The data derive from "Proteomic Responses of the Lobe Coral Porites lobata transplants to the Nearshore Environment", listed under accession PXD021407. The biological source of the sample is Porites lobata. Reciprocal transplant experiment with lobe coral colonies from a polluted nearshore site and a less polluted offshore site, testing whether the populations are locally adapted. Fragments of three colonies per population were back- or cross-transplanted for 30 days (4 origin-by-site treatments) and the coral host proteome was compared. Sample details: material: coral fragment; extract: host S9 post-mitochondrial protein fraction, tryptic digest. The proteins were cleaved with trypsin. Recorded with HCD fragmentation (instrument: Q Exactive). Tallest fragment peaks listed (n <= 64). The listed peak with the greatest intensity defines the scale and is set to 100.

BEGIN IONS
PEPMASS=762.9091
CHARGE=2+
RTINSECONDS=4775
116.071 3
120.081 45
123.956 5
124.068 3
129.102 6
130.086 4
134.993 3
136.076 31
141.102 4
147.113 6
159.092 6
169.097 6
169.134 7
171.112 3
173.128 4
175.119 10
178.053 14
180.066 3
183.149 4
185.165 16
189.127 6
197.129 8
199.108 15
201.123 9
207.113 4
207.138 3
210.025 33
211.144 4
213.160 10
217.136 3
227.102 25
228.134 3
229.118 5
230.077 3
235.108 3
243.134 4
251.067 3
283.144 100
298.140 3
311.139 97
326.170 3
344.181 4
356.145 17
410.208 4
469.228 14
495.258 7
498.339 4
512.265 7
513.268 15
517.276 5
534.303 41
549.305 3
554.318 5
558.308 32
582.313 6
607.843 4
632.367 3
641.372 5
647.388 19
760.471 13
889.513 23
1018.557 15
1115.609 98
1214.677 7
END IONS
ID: FYVPEELLPVYR [99%]
PTMs: none; Calculated mass: 1523.8024 Da; Cleavages seen: 8 of 11; Protein's organism: Porites lobata; Neutral mass: 1523.804 Da
Peak identities: 283.144 a2; 1115.609 y9; 311.139 b2; 120.081 imm. F; 534.303 y4; 558.308 y9^2; 136.076 imm. Y; 227.102 int. PE; 889.513 y7; 647.388 y5; 356.145 int. PEE; 199.108 int. PE-CO; 1018.557 y8; 469.228 int. PEEL; 760.471 y6; 175.119 y1; 197.129 int. VP; 1214.677 y10; 169.134 int. VP-CO; 582.313 int. PEELL; 517.276 y4-NH3; 607.843 y10^2; 183.149 int. LP-CO; 243.134 int. EL; 410.208 b3; 211.144 int. LP; 326.170 int. VPE; 549.305 y9-H2O^2